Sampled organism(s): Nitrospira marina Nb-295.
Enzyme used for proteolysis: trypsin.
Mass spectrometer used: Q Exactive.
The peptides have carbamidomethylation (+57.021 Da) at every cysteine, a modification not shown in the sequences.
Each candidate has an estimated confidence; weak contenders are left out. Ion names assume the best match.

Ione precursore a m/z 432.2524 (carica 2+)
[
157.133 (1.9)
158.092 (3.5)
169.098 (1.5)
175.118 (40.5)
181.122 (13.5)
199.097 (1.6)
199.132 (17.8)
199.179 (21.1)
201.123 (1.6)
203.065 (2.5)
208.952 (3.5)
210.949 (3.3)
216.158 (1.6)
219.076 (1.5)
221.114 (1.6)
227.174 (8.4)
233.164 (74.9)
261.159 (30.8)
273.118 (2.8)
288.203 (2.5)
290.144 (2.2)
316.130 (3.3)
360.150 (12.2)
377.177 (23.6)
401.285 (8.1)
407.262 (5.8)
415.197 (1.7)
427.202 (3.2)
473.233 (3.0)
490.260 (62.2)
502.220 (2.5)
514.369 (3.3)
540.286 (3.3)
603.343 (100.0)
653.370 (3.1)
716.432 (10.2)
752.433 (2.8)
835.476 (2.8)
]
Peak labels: y1-NH3 at 158.092 | y1 at 175.118 | int. LI-CO at 199.179 | int. LS at 201.123 | int. SD at 203.065 | int. LI at 227.174 | a2 at 233.164 | b2 at 261.159 | y2-NH3 at 273.118 | y2 at 290.144 | y3-NH3 at 360.150 | y3 at 377.177 | y4-NH3 at 473.233 | y4 at 490.260 | y5 at 603.343 | y6 at 716.432
Putative IDs:
* FLILSDR, 0.99
Mods: none
Formula: C40H66N10O11
Monoisotopic mass: 862.4913 Da
Precursor mass error: -1.2 ppm
Intensity explained: 82%
Cleavages seen: 6 of 6
Stretches of unproven order: none